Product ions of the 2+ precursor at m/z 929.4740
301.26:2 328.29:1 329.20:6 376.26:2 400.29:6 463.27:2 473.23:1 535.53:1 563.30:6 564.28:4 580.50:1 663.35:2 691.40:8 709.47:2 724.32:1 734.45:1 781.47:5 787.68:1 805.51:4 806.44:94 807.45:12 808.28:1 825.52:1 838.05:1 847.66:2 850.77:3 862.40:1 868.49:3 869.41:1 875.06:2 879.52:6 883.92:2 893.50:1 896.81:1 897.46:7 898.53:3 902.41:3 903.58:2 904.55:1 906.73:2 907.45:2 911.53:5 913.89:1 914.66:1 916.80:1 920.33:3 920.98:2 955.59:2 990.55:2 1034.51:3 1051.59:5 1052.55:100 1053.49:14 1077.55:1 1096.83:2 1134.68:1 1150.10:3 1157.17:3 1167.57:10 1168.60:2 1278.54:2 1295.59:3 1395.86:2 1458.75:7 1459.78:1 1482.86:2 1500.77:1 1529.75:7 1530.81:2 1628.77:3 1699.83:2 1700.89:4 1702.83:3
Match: [+229.1629]-VAYQDPSSGC[+57.0215]TSK[+229.1629]
ID confidence: 99%
Close rivals: -
Modifications: a TMT 6/10/11-plex tag on the N-terminus, carbamidomethylation on C10 and a TMT 6/10/11-plex tag on K13; Chemical formula: C73[13C]8H130N18[15N]2O27S; Theoretical neutral mass: 1856.9344 Da; Share of listed intensity explained: 74%; Backbone bonds with an ion: 8 of 12; Protein match: Ras and Rab interactor 1 (RIN1, Q13671); Residues: 630-642; Protein's organism: Homo sapiens; Observed mass: 1856.933 Da
Assignments:
329.20: b1
376.26: y1
400.29: b2
563.30: b3
691.40: b4
781.47: y5
806.44: b5
807.45: b5 M+1
868.49: y6
869.41: y6 M+1
990.55: b7
1034.51: y8-H2O
1052.55: y8
1053.49: y8 M+1
1077.55: b8
1167.57: y9
1168.60: y9 M+1
1278.54: y10-NH3
1295.59: y10
1458.75: y11
1459.78: y11 M+1
1529.75: y12
1530.81: y12 M+1

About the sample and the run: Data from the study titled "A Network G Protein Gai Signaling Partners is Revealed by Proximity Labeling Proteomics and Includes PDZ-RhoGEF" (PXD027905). Sample organism: Homo sapiens. Reduction with DTT, chloroacetamide alkylation, trypsin digestion, C18 desalting, TMT10plex labeling, pooled, high-pH reversed-phase fractionation into 8 fractions; nano-LC C18 50 cm, Orbitrap Fusion, multinotch SPS-MS3 quantitation. Enzymatic digestion was performed using trypsin. Tandem mass spectra were obtained on Orbitrap Fusion by means of CID fragmentation. Fragment tolerance: 0.5 m/z.